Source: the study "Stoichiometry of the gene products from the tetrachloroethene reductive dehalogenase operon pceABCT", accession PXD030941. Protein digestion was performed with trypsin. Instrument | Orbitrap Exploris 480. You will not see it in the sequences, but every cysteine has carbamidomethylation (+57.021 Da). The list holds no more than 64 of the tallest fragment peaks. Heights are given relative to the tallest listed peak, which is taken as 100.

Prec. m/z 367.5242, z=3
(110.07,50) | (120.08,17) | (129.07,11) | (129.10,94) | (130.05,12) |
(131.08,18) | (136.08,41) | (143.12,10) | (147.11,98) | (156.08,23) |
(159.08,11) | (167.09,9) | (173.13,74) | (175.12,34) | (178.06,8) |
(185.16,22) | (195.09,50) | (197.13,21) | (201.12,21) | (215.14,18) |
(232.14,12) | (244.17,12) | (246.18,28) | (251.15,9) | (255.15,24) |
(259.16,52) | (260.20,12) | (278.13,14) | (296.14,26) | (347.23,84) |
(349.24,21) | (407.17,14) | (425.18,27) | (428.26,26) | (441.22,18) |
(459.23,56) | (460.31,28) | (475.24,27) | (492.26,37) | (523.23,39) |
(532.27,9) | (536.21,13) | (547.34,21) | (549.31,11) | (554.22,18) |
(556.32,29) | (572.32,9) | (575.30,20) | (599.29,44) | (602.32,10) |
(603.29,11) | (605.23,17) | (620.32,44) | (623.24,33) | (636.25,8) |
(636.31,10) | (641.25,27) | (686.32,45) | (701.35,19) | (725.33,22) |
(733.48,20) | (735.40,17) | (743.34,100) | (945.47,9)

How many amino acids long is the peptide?
It has 10 residues.

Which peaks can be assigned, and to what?
147.11 y1 +K, 246.18 y2 +V, 347.23 y3 +T, 460.31 y4 +I, 547.34 y5 +S, 195.09 b2 +GH, 296.14 b3 +T, 425.18 b4 +E, 554.22 b5 +E, 641.25 b6 +S, 129.10 y1-H2O, 278.13 b3-H2O, 407.17 b4-H2O, 536.21 b5-H2O, 623.24 b6-H2O, 167.09 a2, 110.07 H immonium

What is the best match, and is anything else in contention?
GHTEESITVK, probability 0.99

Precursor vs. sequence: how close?
Error in ppm: -0.2 (calculated m/z 367.5243).